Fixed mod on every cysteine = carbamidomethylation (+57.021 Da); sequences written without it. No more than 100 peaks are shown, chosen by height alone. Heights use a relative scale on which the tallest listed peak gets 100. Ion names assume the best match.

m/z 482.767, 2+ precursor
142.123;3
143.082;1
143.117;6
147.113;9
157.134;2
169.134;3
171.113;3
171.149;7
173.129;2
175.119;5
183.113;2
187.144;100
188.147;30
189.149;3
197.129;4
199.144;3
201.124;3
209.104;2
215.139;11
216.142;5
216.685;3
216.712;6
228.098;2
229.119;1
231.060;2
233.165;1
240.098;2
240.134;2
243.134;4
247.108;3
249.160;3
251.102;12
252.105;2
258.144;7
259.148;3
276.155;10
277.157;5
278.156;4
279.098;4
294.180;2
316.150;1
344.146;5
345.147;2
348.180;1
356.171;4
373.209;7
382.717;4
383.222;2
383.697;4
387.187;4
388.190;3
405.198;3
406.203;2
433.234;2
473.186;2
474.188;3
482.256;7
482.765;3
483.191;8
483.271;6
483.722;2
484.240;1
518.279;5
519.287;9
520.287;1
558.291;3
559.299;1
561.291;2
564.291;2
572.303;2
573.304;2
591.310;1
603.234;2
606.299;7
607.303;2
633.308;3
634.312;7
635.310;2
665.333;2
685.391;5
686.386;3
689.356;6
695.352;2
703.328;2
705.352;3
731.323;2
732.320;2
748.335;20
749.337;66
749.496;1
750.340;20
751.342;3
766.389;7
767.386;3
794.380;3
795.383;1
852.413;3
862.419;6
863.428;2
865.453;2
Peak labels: 147.113 = y1 +K, 558.291 = y4 +FYT, 695.352 = y5 +H, 348.180 = y5^2+, 766.389 = y6 +A, 383.697 = y6^2+, 865.453 = y7 +V, 433.234 = y7^2+, 199.144 = b2 +VV, 171.149 = a2, 482.765 = precursor^2+, 559.299 = y4 M+1, 767.386 = y6 M+1
First choice: VVAHFYTK
Probability correct: 0.90
Not ruled out: none
Theoretical neutral mass: 963.5178 Da | Share of listed intensity explained: 8% | Bond coverage: 5 of 7 | From protein: U8 snoRNA-decapping enzyme (NUDT16, A1A4Q9) | Residues: 106-113 | Neutral mass: 963.519 Da | Residues the ladder does not order: F5-T7
Likely also present: TIDDLEEK (2+, m/z 481.74): 215.139 = b2, 276.155 = y2, 405.198 = y3, 518.279 = y4, 633.308 = y5, 748.335 = y6

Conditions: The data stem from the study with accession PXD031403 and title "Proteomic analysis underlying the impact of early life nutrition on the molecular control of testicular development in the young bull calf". Sample organism: Bos taurus. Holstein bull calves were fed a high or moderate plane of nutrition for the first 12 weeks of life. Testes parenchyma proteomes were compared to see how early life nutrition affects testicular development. The sample was digested using trypsin. Setup: Q Exactive, HCD.